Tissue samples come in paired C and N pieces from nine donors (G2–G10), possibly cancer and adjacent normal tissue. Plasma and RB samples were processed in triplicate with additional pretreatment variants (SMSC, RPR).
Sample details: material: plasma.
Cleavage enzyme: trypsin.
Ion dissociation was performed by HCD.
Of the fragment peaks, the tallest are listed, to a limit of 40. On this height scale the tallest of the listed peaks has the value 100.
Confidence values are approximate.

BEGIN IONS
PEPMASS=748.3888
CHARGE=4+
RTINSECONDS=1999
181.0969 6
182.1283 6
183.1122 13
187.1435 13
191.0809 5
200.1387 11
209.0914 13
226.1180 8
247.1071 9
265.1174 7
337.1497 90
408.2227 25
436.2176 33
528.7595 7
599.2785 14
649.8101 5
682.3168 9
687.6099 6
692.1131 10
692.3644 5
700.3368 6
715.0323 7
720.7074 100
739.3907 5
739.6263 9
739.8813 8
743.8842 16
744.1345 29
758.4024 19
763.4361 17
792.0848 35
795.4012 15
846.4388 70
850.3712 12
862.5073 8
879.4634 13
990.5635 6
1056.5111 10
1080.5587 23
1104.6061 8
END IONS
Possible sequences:
#1 EPQVYTLPPSREEMTKNQVSLTCLVK: 90%
Mods: none
Explained intensity: 74%
Bonds covered: 9 of 25
Assigned peaks: 763.44 (y7), 862.51 (y8), 990.56 (y9), 1104.61 (y10), 1080.56 (y19^2), 720.71 (y19^3), 758.40 (y20^3), 792.08 (y21^3), 846.44 (y22^3), 879.46 (y23^3), 209.09 (b2-H2O), 337.15 (b3-H2O), 436.22 (b4-H2O), 599.28 (b5-H2O), 1056.51 (b18-NH3^2), 743.88 (precursor-H2O^4), 744.13 (precursor-NH3^4), 226.12 (PQ internal), 247.11 (YT-H2O internal), 265.12 (YT internal)